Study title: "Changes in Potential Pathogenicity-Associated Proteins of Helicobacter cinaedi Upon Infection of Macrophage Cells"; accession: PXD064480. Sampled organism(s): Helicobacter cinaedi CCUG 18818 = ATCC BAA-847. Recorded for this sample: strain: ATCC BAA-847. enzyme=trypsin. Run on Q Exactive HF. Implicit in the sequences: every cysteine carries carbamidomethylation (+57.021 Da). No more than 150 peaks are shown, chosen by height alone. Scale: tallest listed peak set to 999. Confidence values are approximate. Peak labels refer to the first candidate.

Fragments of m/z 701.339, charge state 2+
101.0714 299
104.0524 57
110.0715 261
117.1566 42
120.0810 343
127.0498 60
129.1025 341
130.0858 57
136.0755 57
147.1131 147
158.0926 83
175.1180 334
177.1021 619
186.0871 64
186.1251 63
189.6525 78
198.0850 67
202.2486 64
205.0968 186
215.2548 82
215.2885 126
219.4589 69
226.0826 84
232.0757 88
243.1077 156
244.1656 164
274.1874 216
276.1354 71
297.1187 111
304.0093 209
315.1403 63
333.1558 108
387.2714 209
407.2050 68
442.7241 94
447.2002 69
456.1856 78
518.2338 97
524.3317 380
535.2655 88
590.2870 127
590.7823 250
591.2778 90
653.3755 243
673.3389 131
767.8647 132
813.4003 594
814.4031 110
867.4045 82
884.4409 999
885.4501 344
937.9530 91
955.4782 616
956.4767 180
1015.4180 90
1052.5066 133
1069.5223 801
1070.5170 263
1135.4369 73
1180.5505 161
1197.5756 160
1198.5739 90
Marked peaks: y1+ 175.1180, y2+ 274.1874, y3+ 387.2714, y4+ 524.3317, y5+ 653.3755, y6+ 813.4003, y6++ 407.2050, y7+ 884.4409, y7++ 442.7241, y8+ 955.4782, y9+ 1069.5223, y9++ 535.2655, y10+ 1197.5756, b2+ 205.0968, b3+ 333.1558, b4+ 447.2002, b5+ 518.2338, b9+ 1015.4180, y1-NH3+ 158.0926, y7-NH3+ 867.4045, y9-NH3+ 1052.5066, y10-NH3+ 1180.5505, y10-H2O++ 590.2870, y10-NH3++ 590.7823, b3-H2O+ 315.1403, a2+ 177.1021, internal NA 186.0871, internal AC 232.0757, internal QN 243.1077, internal FQ 276.1354, imm(Q) 101.0714, imm(H) 110.0715, imm(F) 120.0810, y6+ isotope 814.4031, y7+ isotope 885.4501, y8+ isotope 956.4767, y9+ isotope 1070.5170, y10+ isotope 1198.5739
Top candidate: GFQNAACEHIVR (confident)
Elemental formula: C59H92N20O18S
Calculated monoisotopic mass: 1400.6619 Da
Backbone bonds with an ion: 10 of 11
Species: Helicobacter cinaedi
Residues whose order the peaks leave open: G1-F2